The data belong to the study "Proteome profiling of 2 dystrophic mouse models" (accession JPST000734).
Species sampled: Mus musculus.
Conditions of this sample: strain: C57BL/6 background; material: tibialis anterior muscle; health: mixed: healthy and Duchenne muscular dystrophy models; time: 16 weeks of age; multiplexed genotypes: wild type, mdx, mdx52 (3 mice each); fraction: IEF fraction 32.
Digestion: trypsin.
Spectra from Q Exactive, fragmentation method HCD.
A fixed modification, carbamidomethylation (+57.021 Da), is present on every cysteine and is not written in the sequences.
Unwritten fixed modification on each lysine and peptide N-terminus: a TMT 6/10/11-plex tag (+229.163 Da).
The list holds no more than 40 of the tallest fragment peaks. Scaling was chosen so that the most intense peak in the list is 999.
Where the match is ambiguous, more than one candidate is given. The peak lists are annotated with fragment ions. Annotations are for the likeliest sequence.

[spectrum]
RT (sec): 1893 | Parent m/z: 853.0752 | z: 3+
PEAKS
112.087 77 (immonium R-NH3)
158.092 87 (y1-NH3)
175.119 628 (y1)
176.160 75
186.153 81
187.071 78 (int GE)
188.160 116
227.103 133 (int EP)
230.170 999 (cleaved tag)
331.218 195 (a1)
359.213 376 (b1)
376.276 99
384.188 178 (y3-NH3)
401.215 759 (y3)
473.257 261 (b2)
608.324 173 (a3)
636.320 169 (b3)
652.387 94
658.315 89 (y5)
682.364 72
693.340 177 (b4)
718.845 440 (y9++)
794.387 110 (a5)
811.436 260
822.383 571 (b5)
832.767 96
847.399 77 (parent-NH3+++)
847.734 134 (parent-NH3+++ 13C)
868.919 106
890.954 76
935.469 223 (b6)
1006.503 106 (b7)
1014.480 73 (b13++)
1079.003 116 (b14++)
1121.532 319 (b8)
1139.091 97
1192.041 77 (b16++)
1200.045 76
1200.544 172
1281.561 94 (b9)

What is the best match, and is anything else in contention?
ENYGELADCCTKQEPER
Match probability: 99%
Next best: none close

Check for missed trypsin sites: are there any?
Yes; the enzyme missed 1, after K12.

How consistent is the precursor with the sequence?
Against the calculated m/z of 853.0736, the error is +1.9 ppm.